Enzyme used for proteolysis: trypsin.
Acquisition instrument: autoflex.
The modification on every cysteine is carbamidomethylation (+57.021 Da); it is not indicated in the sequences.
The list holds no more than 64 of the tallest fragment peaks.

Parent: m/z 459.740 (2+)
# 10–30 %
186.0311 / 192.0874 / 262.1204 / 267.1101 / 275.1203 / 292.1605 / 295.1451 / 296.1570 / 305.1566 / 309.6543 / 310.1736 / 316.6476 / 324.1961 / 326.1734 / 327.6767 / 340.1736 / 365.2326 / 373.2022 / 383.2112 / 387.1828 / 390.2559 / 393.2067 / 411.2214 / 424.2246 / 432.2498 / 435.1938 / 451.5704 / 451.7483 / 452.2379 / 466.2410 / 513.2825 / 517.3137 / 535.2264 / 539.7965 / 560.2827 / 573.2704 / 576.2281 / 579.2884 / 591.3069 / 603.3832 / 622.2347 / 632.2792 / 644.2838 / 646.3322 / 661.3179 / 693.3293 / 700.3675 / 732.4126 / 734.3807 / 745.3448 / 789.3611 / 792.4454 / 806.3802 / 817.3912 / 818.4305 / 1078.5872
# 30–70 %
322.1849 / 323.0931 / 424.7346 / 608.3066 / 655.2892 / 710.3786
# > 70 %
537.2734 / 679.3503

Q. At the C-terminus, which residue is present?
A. The residue is lysine (K).

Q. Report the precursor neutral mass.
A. 917.465 Da, from (m/z − 1.00728) × 2.

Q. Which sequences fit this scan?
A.
#1 AHLWTYK	0.95

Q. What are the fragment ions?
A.
b5-H2O 2+: 296.16
b5 2+: 305.16
y2: 310.17
b3: 322.18
y3-H2O: 393.21
y3: 411.22
y6 2+: 424.22
y4-H2O: 579.29
b5-H2O: 591.31
y5: 710.38

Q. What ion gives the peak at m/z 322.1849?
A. The signal at m/z 322.1849 corresponds to b3, namely the first 3 residues (AHL), charge 1+.

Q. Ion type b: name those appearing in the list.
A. b3 and b5.

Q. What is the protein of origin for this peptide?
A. Epidermal retinol dehydrogenase 2 (SDR16C5, Q8N3Y7), residues 152 to 158.